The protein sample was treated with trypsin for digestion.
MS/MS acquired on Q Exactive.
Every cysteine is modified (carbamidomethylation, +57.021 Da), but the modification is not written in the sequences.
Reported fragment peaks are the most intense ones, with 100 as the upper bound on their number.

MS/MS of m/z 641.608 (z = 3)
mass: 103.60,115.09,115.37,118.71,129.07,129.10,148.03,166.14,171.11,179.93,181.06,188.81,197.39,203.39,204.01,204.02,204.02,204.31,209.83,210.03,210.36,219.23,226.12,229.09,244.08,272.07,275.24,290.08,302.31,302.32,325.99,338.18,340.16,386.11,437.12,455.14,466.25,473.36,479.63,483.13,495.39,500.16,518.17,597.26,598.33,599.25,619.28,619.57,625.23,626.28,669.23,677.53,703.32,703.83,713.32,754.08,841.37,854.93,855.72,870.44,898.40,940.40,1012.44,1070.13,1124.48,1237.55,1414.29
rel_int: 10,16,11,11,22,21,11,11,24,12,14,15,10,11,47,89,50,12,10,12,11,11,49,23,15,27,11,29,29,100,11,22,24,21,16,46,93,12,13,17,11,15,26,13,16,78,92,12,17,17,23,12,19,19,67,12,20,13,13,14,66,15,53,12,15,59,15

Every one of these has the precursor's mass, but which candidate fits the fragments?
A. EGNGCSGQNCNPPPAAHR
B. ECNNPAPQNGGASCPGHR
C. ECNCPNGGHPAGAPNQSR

B, i.e. ECNNPAPQNGGASCPGHR. Count of matched b and y ions: 2 for A, 11 for B and 1 for C.

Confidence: confident, 99%
Peak annotations: 466.25 is y4, 626.28 is y5, 713.32 is y6, 841.37 is y8, 898.40 is y9, 1012.44 is y10, 1237.55 is y12, 619.28 is y12++, 703.32 is y14++, 290.08 is b2, 518.17 is b4, 272.07 is b2-H2O, 386.11 is b3-H2O, 500.16 is b4-H2O, 669.23 is b6-NH3, 229.09 is internal NGG, 340.16 is internal PQN, 703.83 is y14++ M+1